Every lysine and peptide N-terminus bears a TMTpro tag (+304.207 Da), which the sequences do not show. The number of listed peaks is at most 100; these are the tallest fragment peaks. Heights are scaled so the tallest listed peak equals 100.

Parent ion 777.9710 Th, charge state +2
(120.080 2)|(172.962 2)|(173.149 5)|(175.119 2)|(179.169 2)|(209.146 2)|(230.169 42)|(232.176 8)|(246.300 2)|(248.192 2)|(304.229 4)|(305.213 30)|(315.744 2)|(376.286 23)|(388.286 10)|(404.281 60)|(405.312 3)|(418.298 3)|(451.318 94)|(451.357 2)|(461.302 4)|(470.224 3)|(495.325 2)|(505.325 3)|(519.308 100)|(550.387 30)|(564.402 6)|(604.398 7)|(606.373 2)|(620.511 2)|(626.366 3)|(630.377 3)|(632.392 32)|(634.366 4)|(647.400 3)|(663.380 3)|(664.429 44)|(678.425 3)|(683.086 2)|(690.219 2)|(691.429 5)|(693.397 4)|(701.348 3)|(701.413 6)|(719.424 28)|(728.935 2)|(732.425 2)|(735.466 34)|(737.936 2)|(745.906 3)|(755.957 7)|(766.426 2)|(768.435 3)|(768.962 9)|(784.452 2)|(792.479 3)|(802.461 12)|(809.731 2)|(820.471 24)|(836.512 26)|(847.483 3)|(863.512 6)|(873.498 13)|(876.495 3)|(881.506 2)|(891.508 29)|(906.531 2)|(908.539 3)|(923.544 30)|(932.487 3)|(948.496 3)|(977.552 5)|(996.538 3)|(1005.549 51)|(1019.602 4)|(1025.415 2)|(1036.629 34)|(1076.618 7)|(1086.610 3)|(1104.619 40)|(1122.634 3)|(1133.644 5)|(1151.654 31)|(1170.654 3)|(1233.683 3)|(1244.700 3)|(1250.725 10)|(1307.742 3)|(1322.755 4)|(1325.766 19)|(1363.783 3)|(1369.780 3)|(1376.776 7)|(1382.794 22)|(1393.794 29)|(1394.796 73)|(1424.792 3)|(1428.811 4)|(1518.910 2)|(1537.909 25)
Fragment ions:
305.213	intact tag
376.286	a_1
404.281	b_1
451.318	y_1
519.308	b_2
550.387	y_2
604.398	a_3
632.392	b_3
647.400	y_3-NH3
664.429	y_3
691.429	a_4
701.413	b_4-H2O
719.424	b_4
735.466	y_4
768.962	precursor-H2O^2+
792.479	a_5
802.461	b_5-H2O
820.471	b_5
836.512	y_5
863.512	a_6
873.498	b_6-H2O
891.508	b_6
923.544	y_6
977.552	a_7
1005.549	b_7
1019.602	y_7-NH3
1036.629	y_7
1076.618	a_8
1086.610	b_8-H2O
1104.619	b_8
1133.644	y_8-H2O
1151.654	y_8
Peptide: VDLSTANVK (confident)
Elemental formula: C56[13C]14H121N13[15N]4O21
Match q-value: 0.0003
From protein: Small ribosomal subunit protein mS31 (Mrps31, Q61733)
Protein's organism: Mus musculus
Order not shown by the fragments: none

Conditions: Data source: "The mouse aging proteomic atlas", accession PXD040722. The sample originates from Mus musculus. Enzyme used for proteolysis: trypsin. The peptides were measured on Orbitrap Fusion Lumos.